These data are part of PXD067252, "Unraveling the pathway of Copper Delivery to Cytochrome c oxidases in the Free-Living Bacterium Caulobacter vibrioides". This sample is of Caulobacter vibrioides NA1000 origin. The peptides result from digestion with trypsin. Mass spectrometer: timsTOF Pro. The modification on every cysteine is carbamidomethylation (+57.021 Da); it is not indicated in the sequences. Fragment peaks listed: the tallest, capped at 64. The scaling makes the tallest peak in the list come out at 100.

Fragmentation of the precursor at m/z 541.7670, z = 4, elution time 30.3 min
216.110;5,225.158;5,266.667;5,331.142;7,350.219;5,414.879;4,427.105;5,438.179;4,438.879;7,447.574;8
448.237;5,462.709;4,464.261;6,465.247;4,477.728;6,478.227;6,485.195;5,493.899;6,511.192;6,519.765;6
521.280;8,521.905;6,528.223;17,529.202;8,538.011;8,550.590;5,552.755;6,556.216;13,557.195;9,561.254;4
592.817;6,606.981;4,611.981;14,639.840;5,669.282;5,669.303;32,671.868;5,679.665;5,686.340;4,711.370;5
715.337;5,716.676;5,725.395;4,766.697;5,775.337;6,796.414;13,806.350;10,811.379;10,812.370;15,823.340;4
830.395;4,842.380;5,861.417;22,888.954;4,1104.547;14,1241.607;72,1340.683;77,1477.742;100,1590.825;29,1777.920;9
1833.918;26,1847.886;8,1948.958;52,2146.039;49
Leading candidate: QSDGWIHVHSRPNEGAAFR
Assignment confidence: near certain, 99%
Could also be: none
Modified residues: none; Formula: C94H138N32O28; Explained intensity: 61%; Cleavages seen: 11 of 18; From protein: histidine kinase (cckA, A0A0H3C8Q4); Taxon: Caulobacter vibrioides; Stretches of unproven order: Q1-S2, S10-R11, P12-E14, A16-R19
Identified fragments: 350.219 (IHV internal); 447.574 (y12^3+); 464.261 (y4); 521.280 (y5); 556.216 (b5-18); 557.195 (b5-17); 611.981 (y16^3+); 669.303 (b6-18); 806.350 (b7-18); 842.380 (b15-17^2+); 861.417 (y8); 888.954 (y15^2+); 1104.547 (y10); 1241.607 (y11); 1340.683 (y12); 1477.742 (y13); 1590.825 (y14); 1833.918 (y16); 1948.958 (y17)